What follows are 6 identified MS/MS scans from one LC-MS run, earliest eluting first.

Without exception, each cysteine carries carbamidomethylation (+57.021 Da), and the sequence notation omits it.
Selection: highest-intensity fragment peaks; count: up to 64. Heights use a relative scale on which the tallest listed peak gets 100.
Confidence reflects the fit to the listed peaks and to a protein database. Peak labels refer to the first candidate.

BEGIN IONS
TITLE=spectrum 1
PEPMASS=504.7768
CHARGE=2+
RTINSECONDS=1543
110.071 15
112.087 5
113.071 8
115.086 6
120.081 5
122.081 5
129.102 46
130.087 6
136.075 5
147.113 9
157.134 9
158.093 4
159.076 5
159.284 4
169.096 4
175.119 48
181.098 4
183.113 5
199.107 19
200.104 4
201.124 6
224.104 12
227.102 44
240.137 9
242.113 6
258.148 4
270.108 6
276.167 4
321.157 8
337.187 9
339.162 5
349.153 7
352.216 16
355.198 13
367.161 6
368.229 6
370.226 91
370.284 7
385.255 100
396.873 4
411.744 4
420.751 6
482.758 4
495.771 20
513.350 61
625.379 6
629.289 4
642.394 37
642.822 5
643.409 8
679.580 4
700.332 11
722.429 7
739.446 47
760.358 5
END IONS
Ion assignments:
- y1, 175.12
- y3, 385.26
- y4, 513.35
- y5, 642.39
- y6, 739.45
- y6^2, 370.23
- y7^2, 420.75
- b3, 270.11
- b4, 367.16
- y1-17, 158.09
- y3-17, 368.23
- y7-18^2, 411.74
- b4-18, 349.15
- a3, 242.11
- p-18^2, 495.77
- internal GT, 159.08
- internal TP-18, 181.10
- internal TP, 199.11
- internal PE, 227.10
- internal PEK-18, 337.19
- internal PEK, 355.20
- imm. R-17, 112.09
Peptide call: (pyro)-QGTPEKPLR [almost certain, 99%]
PTMs: cyclisation to pyroglutamate on the N-terminus
Precursor mass error: -0.9 ppm
Intensity explained: 68%
Backbone bonds with an ion: 6 of 8
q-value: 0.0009
Source protein: Acetyl transferase protein (Rmet_1168, Q1LP72)
Protein's organism: Cupriavidus metallidurans
Stretches of unproven order: Q1-G2, P7-L8

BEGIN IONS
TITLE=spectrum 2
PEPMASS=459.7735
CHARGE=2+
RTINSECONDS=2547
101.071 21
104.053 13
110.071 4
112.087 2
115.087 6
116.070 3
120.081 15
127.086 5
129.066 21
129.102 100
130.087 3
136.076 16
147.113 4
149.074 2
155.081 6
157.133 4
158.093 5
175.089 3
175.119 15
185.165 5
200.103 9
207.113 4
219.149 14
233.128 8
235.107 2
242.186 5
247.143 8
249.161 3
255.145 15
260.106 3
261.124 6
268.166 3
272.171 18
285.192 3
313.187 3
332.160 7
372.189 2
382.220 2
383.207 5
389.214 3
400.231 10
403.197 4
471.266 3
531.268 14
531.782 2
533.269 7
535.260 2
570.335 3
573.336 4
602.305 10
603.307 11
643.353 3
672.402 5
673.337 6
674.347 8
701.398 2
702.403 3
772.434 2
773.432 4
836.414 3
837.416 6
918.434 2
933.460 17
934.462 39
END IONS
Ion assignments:
- y1, 147.11
- y3, 389.21
- y5, 573.34
- y6, 672.40
- b2, 247.14
- b7, 772.43
- y1-18, 129.10
- y1-17, 130.09
- y3-17, 372.19
- a2, 219.15
- imm. Q, 101.07
- imm. F, 120.08
Peptide call: VFVIANQK [highly likely, 90%]
PTMs: none
Precursor mass error: -1.1 ppm
Intensity explained: 33%
Backbone bonds with an ion: 4 of 7
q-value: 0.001
Source protein: ATPase involved in chromosome partitioning (parA, Q1LHK0)
Protein's organism: Cupriavidus metallidurans
Stretches of unproven order: V1-F2, I4-A5, N6-Q7

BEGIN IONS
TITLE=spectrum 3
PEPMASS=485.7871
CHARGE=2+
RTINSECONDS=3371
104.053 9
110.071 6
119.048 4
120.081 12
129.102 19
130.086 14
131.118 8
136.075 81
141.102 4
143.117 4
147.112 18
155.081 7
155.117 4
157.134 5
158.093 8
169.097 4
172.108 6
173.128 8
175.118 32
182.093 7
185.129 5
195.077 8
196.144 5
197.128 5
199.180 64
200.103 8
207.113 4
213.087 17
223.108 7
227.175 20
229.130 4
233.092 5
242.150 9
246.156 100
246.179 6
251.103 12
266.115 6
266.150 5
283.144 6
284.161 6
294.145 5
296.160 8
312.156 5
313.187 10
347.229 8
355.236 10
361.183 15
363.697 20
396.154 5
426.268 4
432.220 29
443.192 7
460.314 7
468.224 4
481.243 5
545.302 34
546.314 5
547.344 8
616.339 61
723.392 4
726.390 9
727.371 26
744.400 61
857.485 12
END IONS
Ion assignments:
- y1, 175.12
- y2, 246.16
- y3, 361.18
- y4, 432.22
- y5, 545.30
- y6, 616.34
- y7, 744.40
- y8, 857.49
- b2, 227.18
- b3, 355.24
- b4, 426.27
- y1-17, 158.09
- y2-17, 229.13
- y7-18, 726.39
- y7-17, 727.37
- y7-18^2, 363.70
- a2, 199.18
- internal AL-28, 157.13
- internal QA-28, 172.11
- internal AL, 185.13
- internal QA, 200.10
- internal LQ, 242.15
- internal LQA, 313.19
Peptide call: LLQALADAR [almost certain, 99%]
PTMs: none
Precursor mass error: -1.1 ppm
Intensity explained: 60%
Backbone bonds with an ion: 8 of 8
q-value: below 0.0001
Source protein: Regulatory protein, IclR family (Rmet_0337, Q1LRK3)
Protein's organism: Cupriavidus metallidurans
Stretches of unproven order: none

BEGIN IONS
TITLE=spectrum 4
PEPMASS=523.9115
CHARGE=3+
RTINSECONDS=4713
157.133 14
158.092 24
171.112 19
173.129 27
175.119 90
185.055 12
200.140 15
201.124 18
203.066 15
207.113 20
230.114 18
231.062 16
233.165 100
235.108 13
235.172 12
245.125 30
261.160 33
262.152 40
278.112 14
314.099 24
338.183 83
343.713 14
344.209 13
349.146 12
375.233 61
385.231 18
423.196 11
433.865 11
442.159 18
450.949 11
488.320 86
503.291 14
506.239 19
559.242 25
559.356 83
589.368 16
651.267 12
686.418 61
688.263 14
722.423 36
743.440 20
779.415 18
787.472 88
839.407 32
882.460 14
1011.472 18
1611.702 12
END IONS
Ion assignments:
- y1, 175.12
- y2, 262.15
- y3, 375.23
- y4, 488.32
- y5, 559.36
- y6, 722.42
- y7, 882.46
- b2, 231.06
- b5, 559.24
- y1-17, 158.09
- y2-17, 245.13
- b3-18, 314.10
- b4-18, 442.16
- a2, 203.07
- internal LS-28, 173.13
- internal LS, 201.12
- internal YA-28, 207.11
- internal TQ, 230.11
- internal YA, 235.11
Peptide call: DDTQVECYALLSR [almost certain, 99%]
PTMs: only the fixed ones
Precursor mass error: -0.9 ppm
Intensity explained: 48%
Backbone bonds with an ion: 9 of 12
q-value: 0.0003
Source protein: Soluble lytic murein transglycosylase (Rmet_0176, Q1LS14)
Protein's organism: Cupriavidus metallidurans
Stretches of unproven order: T3-V5

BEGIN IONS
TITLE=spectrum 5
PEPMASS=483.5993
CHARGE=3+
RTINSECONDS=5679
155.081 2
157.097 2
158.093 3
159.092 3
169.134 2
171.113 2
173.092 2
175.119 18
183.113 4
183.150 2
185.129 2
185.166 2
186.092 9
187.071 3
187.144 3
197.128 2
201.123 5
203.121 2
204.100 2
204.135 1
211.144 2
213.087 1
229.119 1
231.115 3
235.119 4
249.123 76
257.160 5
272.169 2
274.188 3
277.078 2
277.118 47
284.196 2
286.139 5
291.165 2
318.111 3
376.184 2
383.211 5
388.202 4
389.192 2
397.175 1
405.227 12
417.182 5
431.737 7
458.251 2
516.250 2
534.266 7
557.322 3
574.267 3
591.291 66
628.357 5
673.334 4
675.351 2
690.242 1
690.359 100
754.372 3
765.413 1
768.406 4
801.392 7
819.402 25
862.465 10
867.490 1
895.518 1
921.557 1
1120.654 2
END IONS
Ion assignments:
- y1, 175.12
- y2, 272.17
- y3, 458.25
- y4, 557.32
- y5, 628.36
- y6, 765.41
- y6^2, 383.21
- y7, 862.47
- y7^2, 431.74
- b2, 173.09
- y1-17, 158.09
- b2-18, 155.08
- imm. W, 159.09
Peptide call: ATLGLMPHAVWPR [highly likely, 90%]
PTMs: none
Precursor mass error: +0.2 ppm
Intensity explained: 12%
Backbone bonds with an ion: 8 of 12
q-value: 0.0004
Source protein: Zinc-containing alcohol dehydrogenase superfamily (Rmet_1909, Q1LM38)
Protein's organism: Cupriavidus metallidurans
Stretches of unproven order: A1-T2, L3-M6

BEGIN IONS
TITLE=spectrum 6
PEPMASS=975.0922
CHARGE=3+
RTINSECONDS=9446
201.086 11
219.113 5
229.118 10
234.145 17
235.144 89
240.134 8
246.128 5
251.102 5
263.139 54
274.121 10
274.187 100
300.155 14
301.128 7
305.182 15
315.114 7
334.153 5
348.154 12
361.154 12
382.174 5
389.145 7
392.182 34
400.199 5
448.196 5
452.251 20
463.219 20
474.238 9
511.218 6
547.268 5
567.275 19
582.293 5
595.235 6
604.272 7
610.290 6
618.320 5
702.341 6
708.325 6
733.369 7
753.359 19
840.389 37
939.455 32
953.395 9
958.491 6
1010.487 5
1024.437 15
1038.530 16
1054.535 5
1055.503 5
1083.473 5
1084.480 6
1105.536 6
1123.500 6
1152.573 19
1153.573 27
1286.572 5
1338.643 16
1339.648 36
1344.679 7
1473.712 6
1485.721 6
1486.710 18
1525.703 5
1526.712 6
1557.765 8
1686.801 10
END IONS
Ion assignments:
- y4, 595.24
- y5, 708.33
- y8, 1024.44
- y9, 1123.50
- y10, 1286.57
- y13, 1525.70
- b9, 953.40
- a2, 251.10
- y13 13C, 1526.71
Peptide call: DYGFDGQIGQESTPAAYVANMIECMR [highly likely, 90%]
PTMs: only the fixed ones
Precursor mass error: -2.6 ppm
Intensity explained: 7%
Backbone bonds with an ion: 7 of 25
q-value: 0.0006
Source protein: Methyltransferase (Rmet_2670, Q1LJY3)
Protein's organism: Cupriavidus metallidurans
Stretches of unproven order: D1-G9, Q10-T13, P14-A16, A19-M21, E23-R26
Looks chimeric with: YVEAFWNVVSWDFASK/2 at m/z 974.47, with y2 234.15, b2 263.14, y3 305.18, b3 392.18, y4 452.25, b4 463.22, y5 567.28, b5 610.29, y6 753.36, y7 840.39, y8 939.46, y9 1038.53, y10 1152.57, y11 1338.64, y12 1485.72

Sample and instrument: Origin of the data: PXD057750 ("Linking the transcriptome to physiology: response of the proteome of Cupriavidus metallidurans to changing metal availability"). The material is from Cupriavidus metallidurans CH34. Digestion of the proteins employed trypsin. For these measurements the instrument was Orbitrap Exploris 480 and fragmentation was done by HCD.